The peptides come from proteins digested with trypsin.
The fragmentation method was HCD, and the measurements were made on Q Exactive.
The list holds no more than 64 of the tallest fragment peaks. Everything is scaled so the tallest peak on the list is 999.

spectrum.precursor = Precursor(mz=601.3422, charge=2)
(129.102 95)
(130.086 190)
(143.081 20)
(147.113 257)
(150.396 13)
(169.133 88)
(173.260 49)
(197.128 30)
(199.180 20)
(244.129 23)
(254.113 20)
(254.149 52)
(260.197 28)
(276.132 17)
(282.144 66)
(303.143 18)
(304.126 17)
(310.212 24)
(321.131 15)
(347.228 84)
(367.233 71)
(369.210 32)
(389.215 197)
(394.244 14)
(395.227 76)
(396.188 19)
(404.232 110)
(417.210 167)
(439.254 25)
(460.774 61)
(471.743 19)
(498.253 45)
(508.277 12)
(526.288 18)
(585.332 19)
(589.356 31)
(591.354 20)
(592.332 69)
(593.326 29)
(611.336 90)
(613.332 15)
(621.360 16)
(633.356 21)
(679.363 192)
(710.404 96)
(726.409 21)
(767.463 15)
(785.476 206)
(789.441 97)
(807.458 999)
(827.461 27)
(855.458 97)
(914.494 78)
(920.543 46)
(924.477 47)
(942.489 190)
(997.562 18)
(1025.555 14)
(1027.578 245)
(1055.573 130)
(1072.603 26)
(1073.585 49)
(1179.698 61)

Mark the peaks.
147.11 -> y(1)+, 260.20 -> y(2)+, 589.36 -> y(5)+, 1073.59 -> y(9)+, 613.33 -> b(5)+, 726.41 -> b(6)+, 942.49 -> b(8)+, 471.74 -> b(8)++, 1055.57 -> b(9)+, 129.10 -> y(1)-H2O+, 130.09 -> y(1)-NH3+, 924.48 -> b(8)-H2O+, 585.33 -> a(5)+, 914.49 -> a(8)+, 1027.58 -> a(9)+, 592.33 -> precursor-H2O++

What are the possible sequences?
KLQNELDTLK
ID confidence: very likely, 95%
Next best: none found

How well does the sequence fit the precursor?
That is an error of -1.3 ppm, since the calculated m/z is 601.3430.